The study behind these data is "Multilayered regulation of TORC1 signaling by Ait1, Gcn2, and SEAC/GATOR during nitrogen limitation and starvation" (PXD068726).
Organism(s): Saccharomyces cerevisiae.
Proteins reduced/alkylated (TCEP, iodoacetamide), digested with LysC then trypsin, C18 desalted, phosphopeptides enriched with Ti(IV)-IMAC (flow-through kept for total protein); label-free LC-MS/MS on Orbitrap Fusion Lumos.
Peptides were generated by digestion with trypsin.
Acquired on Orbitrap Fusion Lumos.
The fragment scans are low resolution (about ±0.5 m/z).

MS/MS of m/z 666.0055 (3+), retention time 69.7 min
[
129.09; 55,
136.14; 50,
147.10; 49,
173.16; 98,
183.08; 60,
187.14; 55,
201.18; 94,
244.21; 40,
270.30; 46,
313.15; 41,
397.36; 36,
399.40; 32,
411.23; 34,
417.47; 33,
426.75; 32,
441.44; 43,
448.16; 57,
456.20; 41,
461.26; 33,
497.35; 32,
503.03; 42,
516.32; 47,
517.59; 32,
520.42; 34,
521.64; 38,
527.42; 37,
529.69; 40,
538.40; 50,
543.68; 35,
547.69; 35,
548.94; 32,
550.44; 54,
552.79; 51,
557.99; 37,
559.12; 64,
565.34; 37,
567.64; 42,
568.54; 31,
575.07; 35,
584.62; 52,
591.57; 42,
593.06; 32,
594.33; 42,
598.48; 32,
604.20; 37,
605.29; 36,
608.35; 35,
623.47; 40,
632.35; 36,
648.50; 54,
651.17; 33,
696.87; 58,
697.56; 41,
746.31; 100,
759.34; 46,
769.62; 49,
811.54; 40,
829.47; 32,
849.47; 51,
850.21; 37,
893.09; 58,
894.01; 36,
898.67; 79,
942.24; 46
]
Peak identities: {"173.16": "a2", "201.18": "b2", "898.67": "y16 2+", "448.16": "y4", "147.10": "y1", "759.34": "y7", "942.24": "y17 2+", "697.56": "y12 2+", "811.54": "y14 2+"}
Potential peptides:
* LSSSMPNS(+79.97)PKKPVDSLTK: 0.90
* LSSSMPNSPKKPVDS(+79.97)LTK: 0.05
Modified residues: phosphorylation on S8 | Formula: C82H143N22O31PS | Monoisotopic mass: 1994.9748 Da | Intensity explained: 19% | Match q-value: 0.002 | From protein: Cytokinesis protein 3 (CYK3, Q07533)